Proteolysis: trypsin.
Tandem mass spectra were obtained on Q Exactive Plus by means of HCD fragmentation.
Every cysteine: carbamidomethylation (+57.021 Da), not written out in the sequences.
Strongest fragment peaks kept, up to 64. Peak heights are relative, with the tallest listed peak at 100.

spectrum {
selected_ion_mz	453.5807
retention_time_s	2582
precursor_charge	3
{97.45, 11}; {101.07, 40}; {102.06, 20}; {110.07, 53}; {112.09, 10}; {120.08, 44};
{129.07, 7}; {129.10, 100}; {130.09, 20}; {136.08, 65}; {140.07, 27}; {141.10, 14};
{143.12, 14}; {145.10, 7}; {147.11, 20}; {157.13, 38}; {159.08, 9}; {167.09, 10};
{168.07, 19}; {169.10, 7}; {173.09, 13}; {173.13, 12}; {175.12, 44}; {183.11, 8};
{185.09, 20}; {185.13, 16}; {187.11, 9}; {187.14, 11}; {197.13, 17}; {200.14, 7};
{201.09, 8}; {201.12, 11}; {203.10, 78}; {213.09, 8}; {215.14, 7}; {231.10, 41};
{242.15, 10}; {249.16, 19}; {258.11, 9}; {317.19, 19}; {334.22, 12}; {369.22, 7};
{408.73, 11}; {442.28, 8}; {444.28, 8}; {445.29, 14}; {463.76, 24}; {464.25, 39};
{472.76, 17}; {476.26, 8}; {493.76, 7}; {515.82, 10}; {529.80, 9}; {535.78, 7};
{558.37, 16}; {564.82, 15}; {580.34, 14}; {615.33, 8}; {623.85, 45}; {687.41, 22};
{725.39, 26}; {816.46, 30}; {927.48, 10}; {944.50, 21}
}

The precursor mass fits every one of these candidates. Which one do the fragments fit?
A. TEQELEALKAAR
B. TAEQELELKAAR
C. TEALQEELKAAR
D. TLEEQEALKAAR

Chosen: C (TEALQEELKAAR).

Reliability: confident, 99%
Fragment ions: 101.07 -> immonium Q; 102.06 -> immonium E; 112.09 -> immonium R-17; 175.12 -> y1; 203.10 -> a2; 213.09 -> b2-18; 231.10 -> b2; 317.19 -> y3; 408.73 -> y7^2; 445.29 -> y4; 463.76 -> y8-18^2; 464.25 -> y8-17^2; 472.76 -> y8^2; 558.37 -> y5; 564.82 -> y10^2; 687.41 -> y6; 816.46 -> y7; 927.48 -> y8-17; 944.50 -> y8